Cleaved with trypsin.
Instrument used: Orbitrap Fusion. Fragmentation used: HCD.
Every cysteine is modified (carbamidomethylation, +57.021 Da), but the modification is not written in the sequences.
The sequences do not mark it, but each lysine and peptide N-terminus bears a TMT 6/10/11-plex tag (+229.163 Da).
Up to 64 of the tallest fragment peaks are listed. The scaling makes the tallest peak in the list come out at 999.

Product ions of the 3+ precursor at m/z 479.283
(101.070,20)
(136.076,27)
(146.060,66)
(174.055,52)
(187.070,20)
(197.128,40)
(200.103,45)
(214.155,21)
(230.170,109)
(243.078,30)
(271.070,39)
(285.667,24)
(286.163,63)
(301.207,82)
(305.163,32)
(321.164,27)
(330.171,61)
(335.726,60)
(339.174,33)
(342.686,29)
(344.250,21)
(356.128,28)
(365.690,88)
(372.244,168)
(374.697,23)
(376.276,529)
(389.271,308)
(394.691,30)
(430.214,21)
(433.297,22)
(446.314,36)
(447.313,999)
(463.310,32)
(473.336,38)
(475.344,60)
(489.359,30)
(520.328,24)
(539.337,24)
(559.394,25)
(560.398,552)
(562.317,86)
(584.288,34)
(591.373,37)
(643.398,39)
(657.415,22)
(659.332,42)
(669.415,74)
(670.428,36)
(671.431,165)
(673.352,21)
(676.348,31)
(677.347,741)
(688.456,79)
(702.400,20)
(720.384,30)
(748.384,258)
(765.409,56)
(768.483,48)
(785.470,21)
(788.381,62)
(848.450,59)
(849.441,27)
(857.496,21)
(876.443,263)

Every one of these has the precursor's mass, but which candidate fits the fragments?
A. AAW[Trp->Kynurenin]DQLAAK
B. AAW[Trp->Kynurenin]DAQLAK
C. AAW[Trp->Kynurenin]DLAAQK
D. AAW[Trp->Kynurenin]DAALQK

Select B (AAW[Trp->Kynurenin]DAQLAK).

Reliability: fairly confident
Fragment assignments: 376.276 y1, 447.313 y2, 560.398 y3, 688.456 y4, 301.207 b1, 372.244 b2, 562.317 b3, 677.347 b4, 748.384 b5, 876.443 b6, 671.431 y4-NH3, 857.496 y6-NH3, 659.332 b4-H2O, 344.250 a2, 720.384 a5, 848.450 a6, 187.070 int. DA, 200.103 int. AQ, 101.070 Q immonium, 230.170 intact tag